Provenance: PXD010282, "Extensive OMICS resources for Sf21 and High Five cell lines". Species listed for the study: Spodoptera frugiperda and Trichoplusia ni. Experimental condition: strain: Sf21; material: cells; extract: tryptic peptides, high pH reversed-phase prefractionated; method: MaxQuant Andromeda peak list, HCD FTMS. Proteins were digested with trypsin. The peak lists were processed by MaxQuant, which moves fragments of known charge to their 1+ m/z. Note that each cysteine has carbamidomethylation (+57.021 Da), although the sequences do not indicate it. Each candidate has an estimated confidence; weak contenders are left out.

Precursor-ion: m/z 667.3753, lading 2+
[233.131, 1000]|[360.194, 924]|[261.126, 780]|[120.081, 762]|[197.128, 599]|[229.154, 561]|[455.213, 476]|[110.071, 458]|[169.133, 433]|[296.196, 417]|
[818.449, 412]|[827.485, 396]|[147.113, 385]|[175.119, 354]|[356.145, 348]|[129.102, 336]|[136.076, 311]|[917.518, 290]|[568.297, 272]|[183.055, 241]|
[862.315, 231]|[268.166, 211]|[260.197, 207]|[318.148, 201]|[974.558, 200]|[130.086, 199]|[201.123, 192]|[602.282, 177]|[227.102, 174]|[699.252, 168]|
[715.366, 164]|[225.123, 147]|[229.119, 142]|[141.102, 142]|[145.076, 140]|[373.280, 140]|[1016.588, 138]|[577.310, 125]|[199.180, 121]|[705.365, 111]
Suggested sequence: M(ox)LVFPEEVILK (prob. 99%)
Calculated mass: 1332.7363 Da
Error: -0.2 ppm
Matched intensity: 57%
Cleavages seen: 6 of 10
Order not shown by the fragments: M1-L2, P5-V8
Marked peaks: [(147.11, "y1"), (260.20, "y2"), (373.28, "y3"), (827.49, "y7"), (974.56, "y8"), (261.13, "b2"), (360.19, "b3"), (129.10, "y1-H2O"), (130.09, "y1-NH3"), (197.13, "b2-CH4SO"), (296.20, "b3-CH4SO"), (233.13, "a2"), (356.15, "int(PEE)"), (455.21, "int(PEEV)"), (568.30, "int(PEEVI)"), (120.08, "imm(F)")]